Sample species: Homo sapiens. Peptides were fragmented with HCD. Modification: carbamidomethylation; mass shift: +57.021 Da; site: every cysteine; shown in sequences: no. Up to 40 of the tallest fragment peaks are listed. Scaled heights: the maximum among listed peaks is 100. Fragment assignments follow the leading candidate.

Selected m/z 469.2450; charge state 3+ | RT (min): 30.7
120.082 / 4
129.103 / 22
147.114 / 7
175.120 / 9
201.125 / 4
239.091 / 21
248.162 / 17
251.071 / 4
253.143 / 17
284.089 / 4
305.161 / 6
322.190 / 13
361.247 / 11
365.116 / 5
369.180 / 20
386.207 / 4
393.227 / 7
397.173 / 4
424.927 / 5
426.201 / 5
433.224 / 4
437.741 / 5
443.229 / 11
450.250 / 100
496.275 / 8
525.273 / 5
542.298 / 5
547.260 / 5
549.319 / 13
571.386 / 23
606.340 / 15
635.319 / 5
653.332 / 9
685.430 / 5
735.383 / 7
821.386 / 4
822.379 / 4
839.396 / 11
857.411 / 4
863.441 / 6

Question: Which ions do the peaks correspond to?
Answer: y1 +R 175.12; y2 +F 322.19; y3 +A 393.23; y4 +G 450.25; y5 +V 549.32; y6 +G 606.34; y7 +E 735.38; y8 +Q 863.44; y9^2 +K 496.28; b8 857.41; y2-17 305.16; y4-17 433.22; b3-18 284.09; b4-18 397.17; b5-18 525.27; b6-18 653.33; b8-18 839.40; KQE internal 386.21; KQEG internal 443.23; imm(F) 120.08

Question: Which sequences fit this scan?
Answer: EGDIKQEGVGAFR (confidence 0.99)